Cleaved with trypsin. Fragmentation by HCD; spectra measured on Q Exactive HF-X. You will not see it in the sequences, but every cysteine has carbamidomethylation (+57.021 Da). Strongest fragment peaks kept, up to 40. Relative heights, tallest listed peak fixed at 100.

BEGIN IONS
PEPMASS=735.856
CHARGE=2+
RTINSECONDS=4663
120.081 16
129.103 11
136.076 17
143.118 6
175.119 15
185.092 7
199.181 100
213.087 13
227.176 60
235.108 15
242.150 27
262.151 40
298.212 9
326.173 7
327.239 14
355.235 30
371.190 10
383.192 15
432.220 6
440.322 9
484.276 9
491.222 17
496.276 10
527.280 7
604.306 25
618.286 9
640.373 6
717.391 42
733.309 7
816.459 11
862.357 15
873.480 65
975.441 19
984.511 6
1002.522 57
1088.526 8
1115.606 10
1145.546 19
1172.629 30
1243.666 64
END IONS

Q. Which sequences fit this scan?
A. DPLGLLEDADQER [very strong]

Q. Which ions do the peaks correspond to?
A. {"y1": 175.119, "y3": 432.220, "y5": 618.286, "y6": 733.309, "y7": 862.357, "y8": 975.441, "y9": 1088.526, "y10": 1145.546, "b2": 213.087, "b3": 326.173, "b4": 383.192, "b5": 496.276, "a2": 185.092}